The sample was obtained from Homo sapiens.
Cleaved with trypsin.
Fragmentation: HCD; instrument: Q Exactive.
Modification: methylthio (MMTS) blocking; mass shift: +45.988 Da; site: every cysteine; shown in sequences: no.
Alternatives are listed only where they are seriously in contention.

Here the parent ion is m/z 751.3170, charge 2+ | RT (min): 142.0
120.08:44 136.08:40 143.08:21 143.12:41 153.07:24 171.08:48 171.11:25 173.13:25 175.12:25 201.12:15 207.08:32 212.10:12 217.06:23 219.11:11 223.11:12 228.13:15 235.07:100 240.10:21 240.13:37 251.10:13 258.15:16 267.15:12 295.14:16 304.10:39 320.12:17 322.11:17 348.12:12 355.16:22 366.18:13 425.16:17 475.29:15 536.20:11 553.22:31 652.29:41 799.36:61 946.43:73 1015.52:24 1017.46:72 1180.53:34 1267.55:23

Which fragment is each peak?
175.12 → y1
425.16 → y3
553.22 → y4
652.29 → y5
799.36 → y6
946.43 → y7
1017.46 → y8
1180.53 → y9
1267.55 → y10
235.07 → b2
322.11 → b3
536.20 → y4-NH3
171.08 → b2-CH4SO
217.06 → b2-H2O
304.10 → b3-H2O
207.08 → a2
219.11 → internal AF
223.11 → internal SY-CO
228.13 → internal VQ
251.10 → internal SY
267.15 → internal FF-CO
295.14 → internal FF
366.18 → internal AFF
120.08 → imm F
136.08 → imm Y

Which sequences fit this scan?
M(ox)SSYAFFVQTCR, secure, 99%